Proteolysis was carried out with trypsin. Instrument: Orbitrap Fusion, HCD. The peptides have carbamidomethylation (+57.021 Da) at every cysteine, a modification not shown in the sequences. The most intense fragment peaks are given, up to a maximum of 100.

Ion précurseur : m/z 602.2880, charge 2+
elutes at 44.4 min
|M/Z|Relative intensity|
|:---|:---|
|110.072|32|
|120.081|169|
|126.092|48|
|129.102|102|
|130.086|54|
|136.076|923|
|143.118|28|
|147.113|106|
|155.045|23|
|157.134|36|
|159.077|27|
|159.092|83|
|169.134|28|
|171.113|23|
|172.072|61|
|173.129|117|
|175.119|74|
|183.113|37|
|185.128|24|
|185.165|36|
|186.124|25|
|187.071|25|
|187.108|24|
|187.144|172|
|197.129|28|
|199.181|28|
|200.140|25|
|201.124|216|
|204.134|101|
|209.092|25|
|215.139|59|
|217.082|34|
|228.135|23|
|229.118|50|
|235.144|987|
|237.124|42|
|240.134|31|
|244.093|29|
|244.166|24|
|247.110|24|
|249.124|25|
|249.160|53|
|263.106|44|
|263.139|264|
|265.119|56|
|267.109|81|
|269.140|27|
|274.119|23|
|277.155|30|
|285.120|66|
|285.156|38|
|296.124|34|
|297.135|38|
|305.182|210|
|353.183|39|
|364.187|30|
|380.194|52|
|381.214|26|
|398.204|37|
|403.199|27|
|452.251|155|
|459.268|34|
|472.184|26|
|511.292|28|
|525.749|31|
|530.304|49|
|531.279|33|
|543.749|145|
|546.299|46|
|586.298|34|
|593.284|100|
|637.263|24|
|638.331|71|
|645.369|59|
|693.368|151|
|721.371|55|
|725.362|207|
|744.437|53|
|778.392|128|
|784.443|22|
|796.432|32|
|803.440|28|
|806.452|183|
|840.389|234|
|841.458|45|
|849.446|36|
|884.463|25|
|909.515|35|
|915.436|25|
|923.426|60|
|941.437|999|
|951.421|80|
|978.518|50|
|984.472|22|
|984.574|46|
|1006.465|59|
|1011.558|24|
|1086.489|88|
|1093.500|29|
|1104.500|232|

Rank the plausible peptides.
VYTDSWFTGK
Probability correct: 99%
Runners-up: none

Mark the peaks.
- 120.081: imm(F)
- 129.102: y1-H2O
- 130.086: y1-NH3
- 136.076: imm(Y)
- 147.113: y1
- 159.077: int TG
- 159.092: imm(W)
- 186.124: y2-H2O
- 187.108: y2-NH3
- 204.134: y2
- 217.082: int TD
- 235.144: a2
- 237.124: int YT-CO
- 247.110: int YT-H2O
- 249.124: int FT
- 263.139: b2
- 265.119: int YT
- 274.119: int SW
- 305.182: y3
- 364.187: b3
- 452.251: y4
- 543.749: y9-H2O^2+
- 593.284: parent-H2O^2+
- 638.331: y5
- 725.362: y6
- 840.389: y7
- 923.426: y8-H2O
- 941.437: y8
- 1086.489: y9-H2O
- 1104.500: y9

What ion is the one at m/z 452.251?
The peak at m/z 452.251 belongs to y4, i.e. the last 4 residues (FTGK), charge 1+.

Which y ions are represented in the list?
y1, y2, y3, y4, y5, y6, y7, y8 and y9.

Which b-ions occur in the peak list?
b2 and b3.